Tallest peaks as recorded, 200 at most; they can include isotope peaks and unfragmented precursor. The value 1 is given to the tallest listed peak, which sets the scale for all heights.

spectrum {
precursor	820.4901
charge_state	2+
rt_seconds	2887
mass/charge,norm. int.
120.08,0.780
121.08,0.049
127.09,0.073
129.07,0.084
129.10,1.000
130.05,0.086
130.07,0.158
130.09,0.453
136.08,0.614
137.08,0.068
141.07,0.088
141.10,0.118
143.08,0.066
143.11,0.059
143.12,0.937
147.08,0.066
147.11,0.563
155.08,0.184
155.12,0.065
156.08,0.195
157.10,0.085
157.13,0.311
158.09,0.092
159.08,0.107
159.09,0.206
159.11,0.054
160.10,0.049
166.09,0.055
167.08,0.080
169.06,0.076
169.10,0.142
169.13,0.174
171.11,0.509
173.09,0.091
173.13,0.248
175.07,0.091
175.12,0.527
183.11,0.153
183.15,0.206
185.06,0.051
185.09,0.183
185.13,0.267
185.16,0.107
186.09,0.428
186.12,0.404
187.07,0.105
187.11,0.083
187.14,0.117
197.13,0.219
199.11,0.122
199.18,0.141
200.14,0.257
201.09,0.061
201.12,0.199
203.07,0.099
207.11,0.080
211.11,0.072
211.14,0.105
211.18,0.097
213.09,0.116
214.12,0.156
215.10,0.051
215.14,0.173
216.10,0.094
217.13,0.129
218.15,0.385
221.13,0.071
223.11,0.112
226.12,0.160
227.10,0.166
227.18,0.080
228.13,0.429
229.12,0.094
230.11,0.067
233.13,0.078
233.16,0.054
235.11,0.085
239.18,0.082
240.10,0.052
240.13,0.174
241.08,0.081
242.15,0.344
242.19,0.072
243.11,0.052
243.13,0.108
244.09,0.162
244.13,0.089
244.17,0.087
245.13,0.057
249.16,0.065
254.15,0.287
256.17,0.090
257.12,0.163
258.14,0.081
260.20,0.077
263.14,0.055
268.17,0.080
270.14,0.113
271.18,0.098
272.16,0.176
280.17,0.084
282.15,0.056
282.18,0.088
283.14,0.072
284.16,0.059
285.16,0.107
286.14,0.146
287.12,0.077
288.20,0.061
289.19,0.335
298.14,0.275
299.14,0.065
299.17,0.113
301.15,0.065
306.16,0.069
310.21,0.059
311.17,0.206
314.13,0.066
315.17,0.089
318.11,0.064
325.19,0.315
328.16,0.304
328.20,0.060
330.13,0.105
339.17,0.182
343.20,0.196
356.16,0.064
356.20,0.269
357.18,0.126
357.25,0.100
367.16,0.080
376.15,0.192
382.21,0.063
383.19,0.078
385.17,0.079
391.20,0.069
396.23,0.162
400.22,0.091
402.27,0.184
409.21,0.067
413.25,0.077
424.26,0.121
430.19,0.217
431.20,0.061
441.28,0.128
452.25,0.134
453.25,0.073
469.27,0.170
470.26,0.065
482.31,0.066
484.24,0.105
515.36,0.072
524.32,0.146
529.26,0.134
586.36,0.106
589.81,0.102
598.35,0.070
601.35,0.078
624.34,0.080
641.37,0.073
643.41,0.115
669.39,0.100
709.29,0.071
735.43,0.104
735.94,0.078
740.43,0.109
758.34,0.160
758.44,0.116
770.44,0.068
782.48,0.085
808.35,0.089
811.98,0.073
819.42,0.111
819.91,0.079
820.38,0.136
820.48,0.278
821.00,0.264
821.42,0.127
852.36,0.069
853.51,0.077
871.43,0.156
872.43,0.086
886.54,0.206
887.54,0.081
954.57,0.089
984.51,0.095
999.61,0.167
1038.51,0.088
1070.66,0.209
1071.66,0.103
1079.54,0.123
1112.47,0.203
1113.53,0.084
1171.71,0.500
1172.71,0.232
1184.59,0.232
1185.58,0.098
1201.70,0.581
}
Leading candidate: GIANITALKDQLLAAK
Estimated confidence: secure
Other candidates: nothing close
Modifications: none; Molecular formula: C73H130N20O22; Monoisotopic mass: 1638.9669 Da; Precursor error: -0.7 ppm; Explained intensity: 31%; Backbone bonds with an ion: 14 of 15; Precursor neutral mass: 1638.966 Da; Peptide ends: one end was not made by the enzyme
Marked peaks:
m/z 129.10: y1-18
m/z 130.09: y1-17
m/z 143.12: a2
m/z 147.11: y1
m/z 171.11: b2
m/z 200.14: y2-18
m/z 201.12: y2-17
m/z 218.15: y2
m/z 242.15: b3
m/z 256.17: int(LAA)
m/z 271.18: y3-18
m/z 272.16: y3-17
m/z 289.19: y3
m/z 299.17: int(IAN)
m/z 328.20: a4
m/z 339.17: b4-17
m/z 356.20: b4
m/z 357.18: int(DQL)
m/z 400.22: int(ANIT)
m/z 402.27: y4
m/z 441.28: a5
m/z 452.25: b5-17
m/z 469.27: b5
m/z 470.26: int(DQLL)
m/z 515.36: y5
m/z 586.36: y11^2
m/z 624.34: b7-17
m/z 641.37: b7
m/z 643.41: y6
m/z 735.43: y14^2
m/z 735.94: y14^2 13C
m/z 740.43: y7-18
m/z 758.44: y7
m/z 811.98: prec-17^2
m/z 886.54: y8
m/z 887.54: y8 13C
m/z 999.61: y9
m/z 1070.66: y10
m/z 1071.66: y10 13C
m/z 1171.71: y11
m/z 1172.71: y11 13C

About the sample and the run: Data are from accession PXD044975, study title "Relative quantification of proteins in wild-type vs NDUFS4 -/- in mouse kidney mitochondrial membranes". Source organism: Mus musculus. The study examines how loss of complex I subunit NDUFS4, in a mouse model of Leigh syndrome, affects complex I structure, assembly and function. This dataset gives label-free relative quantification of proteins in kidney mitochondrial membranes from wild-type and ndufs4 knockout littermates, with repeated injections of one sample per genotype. Kidney mitochondrial membranes (20 µg) digested with trypsin in 0.5% deoxycholate for 48 h; deoxycholate removed by ethyl acetate extraction; nano C18 reverse-phase LC, 84 min gradient; Q Exactive Plus, HCD top-10 DDA, label-free. Conditions of this sample: material: kidney mitochondrial membranes; genotype: wild type; health: healthy; time: age 4-5 weeks. Proteins were subjected to digestion with trypsin. Fragment ions were generated by HCD.